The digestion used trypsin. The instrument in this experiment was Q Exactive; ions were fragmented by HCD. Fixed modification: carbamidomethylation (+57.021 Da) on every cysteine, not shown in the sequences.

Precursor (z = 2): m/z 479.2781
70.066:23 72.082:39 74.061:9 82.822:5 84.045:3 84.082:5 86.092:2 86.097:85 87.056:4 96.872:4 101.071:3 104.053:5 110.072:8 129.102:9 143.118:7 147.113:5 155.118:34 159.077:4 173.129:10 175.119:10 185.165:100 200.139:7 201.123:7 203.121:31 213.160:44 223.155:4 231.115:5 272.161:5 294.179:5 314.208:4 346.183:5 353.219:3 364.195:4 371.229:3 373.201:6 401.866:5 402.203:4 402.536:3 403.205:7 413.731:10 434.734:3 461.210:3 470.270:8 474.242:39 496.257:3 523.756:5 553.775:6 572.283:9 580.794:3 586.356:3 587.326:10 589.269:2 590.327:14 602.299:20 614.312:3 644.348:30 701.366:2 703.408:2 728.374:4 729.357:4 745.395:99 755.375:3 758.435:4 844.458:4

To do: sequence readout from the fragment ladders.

The precursor m/z of 479.2781 at charge 2+ translates to a neutral mass of 956.542 Da.

y ladder (C-terminus first), start = water + proton (19.018):
y1 175.119: +156.101 = R
y3 403.205: +228.086 = a gap that fits M + P, or N + N (order open)
y4 474.242: +71.037 = A
y5 587.326: +113.084 = L/I
y6 644.348: +57.022 = G
y7 745.395: +101.047 = T
y8 844.458: +99.063 = V
Taking the last y ion from MH+ leaves 113.09 = L/I

b-ion series, N-terminus onward, starting at 1.007 (a proton):
b2 213.160: +212.153 = a gap that fits L/I + V (order open)
b3 314.208: +101.048 = T
b4 371.229: +57.021 = G

What the steps support is LVTGLA[228.086 Da]R; they leave the rest open. L stands for leucine or isoleucine, which have the same mass.

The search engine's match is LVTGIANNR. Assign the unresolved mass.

228.086 = NN (calculated 228.086)
Calculated mass 956.540 Da; observed 956.542 Da.

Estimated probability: 99%
Peaks accounted for: 72.082 (Imm-V) | 74.061 (Imm-T) | 86.097 (Imm-L/I) | 87.056 (Imm-N) | 159.077 (internal TG) | 173.129 (internal VT-CO) | 175.119 (y1) | 185.165 (a2) | 201.123 (internal VT) | 213.160 (b2) | 272.161 (internal TGI) | 314.208 (b3) | 353.219 (b4-H2O) | 364.195 (y7-H2O(2+)) | 371.229 (b4) | 373.201 (y7(2+)) | 403.205 (y3) | 413.731 (y8-H2O(2+)) | 470.270 (p-H2O(2+)) | 474.242 (y4) | 587.326 (y5) | 644.348 (y6) | 728.374 (y7-NH3) | 745.395 (y7) | 844.458 (y8)